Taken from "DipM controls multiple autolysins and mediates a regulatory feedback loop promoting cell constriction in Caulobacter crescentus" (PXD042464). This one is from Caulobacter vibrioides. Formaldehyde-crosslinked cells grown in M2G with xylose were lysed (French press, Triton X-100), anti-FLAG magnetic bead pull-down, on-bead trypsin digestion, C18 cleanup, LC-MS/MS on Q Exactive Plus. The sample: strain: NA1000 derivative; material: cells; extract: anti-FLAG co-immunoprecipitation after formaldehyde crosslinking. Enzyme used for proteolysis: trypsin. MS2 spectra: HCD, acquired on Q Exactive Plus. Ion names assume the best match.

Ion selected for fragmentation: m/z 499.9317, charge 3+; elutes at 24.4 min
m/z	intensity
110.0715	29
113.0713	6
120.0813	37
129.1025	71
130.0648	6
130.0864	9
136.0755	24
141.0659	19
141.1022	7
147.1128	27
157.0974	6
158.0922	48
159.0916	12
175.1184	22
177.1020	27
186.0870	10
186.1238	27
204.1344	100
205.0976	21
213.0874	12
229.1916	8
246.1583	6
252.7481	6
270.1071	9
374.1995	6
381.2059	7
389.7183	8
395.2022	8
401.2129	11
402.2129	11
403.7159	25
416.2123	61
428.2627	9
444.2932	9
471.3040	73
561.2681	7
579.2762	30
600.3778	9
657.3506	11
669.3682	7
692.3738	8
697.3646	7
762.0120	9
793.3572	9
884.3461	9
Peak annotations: 110.0715: imm. H, 129.1025: y1-H2O, 130.0864: y1-NH3, 136.0755: imm. Y, 147.1128: y1, 158.0922: a2, 186.0870: b2, 186.1238: y2-H2O, 204.1344: y2, 213.0874: PD internal, 270.1071: PDG internal, 395.2022: b7-NH3^2+, 403.7159: b7^2+, 416.2123: y4, 561.2681: y5-H2O, 579.2762: y5, 669.3682: b6
Rank 1: NAVDRLHIYPDGK - high
Mods: none | Monoisotopic mass: 1496.7736 Da | Explained intensity: 57% | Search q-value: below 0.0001 | Protein match: Histidinol-phosphate aminotransferase 1 (hisC1, Q9A671) | Residues: 47-59 | Species: Caulobacter vibrioides | Precursor neutral mass: 1496.773 Da | Order not shown by the fragments: N1-A2, V3-L6, P10-D11